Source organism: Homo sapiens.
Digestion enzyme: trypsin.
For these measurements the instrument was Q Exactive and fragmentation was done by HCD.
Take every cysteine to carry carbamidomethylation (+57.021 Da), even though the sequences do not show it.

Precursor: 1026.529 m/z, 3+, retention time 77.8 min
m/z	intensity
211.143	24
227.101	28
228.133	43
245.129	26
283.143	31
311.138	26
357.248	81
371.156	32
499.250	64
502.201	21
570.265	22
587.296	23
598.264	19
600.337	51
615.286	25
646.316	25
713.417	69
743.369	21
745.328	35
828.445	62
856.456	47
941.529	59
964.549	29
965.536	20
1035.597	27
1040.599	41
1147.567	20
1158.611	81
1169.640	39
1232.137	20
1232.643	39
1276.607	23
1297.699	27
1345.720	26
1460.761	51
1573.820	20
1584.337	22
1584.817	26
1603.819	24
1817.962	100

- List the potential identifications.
  * LNSNWFPEGSKPFIYQEVIDLGGEPIK, probability 0.99

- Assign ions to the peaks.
  211.143 internal PI; 227.101 internal PE; 228.133 b2; 245.129 internal FP; 357.248 y3; 371.156 internal PEGS; 499.250 internal PEGSK; 502.201 internal NSNW; 587.296 a5; 598.264 b5-NH3; 600.337 y6; 615.286 b5; 713.417 y7; 745.328 b6-NH3; 828.445 y8; 941.529 y9; 1040.599 y10; 1158.611 y21²⁺; 1169.640 y11; 1232.137 y22²⁺; 1232.643 y22²⁺ isotope; 1297.699 y12; 1460.761 y13; 1817.962 y16

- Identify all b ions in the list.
  b2 and b5.

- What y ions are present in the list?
  y3, y6, y7, y8, y9, y10, y11, y12, y13, y16, y21 and y22.

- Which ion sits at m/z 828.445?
  m/z 828.445 is due to y8, that is, the last 8 residues (DLGGEPIK), charge 1+.

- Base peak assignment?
  m/z: 1817.962 | Ion: y16 | Description: the last 16 residues (PFIYQEVIDLGGEPIK), charge 1+